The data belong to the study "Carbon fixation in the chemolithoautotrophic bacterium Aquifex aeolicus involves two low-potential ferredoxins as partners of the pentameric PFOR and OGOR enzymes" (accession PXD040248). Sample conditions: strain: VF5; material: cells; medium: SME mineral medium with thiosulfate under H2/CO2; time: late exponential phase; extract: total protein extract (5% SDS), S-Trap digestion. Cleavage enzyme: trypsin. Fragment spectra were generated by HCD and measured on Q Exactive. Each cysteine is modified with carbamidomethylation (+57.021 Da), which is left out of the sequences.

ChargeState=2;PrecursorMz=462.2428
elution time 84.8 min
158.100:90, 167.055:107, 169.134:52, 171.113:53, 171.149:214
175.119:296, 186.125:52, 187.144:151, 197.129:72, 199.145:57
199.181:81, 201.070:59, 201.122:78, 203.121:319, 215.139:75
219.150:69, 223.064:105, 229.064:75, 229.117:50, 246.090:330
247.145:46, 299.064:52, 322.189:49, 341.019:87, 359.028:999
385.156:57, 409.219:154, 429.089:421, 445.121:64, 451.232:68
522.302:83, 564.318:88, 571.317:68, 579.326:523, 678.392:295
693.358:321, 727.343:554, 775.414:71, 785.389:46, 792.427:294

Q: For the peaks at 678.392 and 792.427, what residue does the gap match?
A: The gap amounts to 114.035; the matching residue is asparagine (N) at residue mass 114.043.

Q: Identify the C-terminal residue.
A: Arginine (R).

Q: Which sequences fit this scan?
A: {"MNVGIFSR": "99%"}

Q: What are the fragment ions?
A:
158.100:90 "unknown", 167.055:107 "unknown", 169.134:52 "unknown", 171.113:53 "unknown", 171.149:214 "unknown"
175.119:296 "y1+", 186.125:52 "unknown", 187.144:151 "unknown", 197.129:72 "unknown", 199.145:57 "unknown"
199.181:81 "unknown", 201.070:59 "unknown", 201.122:78 "unknown", 203.121:319 "unknown", 215.139:75 "unknown"
219.150:69 "unknown", 223.064:105 "unknown", 229.064:75 "b2-NH3+", 229.117:50 "unknown", 246.090:330 "b2+"
247.145:46 "unknown", 299.064:52 "unknown", 322.189:49 "unknown", 341.019:87 "unknown", 359.028:999 "unknown"
385.156:57 "b4-NH3+", 409.219:154 "y3+", 429.089:421 "unknown", 445.121:64 "unknown", 451.232:68 "unknown"
522.302:83 "y4+", 564.318:88 "unknown", 571.317:68 "unknown", 579.326:523 "y5+", 678.392:295 "y6+"
693.358:321 "unknown", 727.343:554 "unknown", 775.414:71 "y7-NH3+", 785.389:46 "unknown", 792.427:294 "y7+"

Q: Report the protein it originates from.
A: GDP-mannose:di-myo-inositol-1,3'-phosphate beta-1,2-mannosyltransferase (mds, O67214), residues 1 to 8.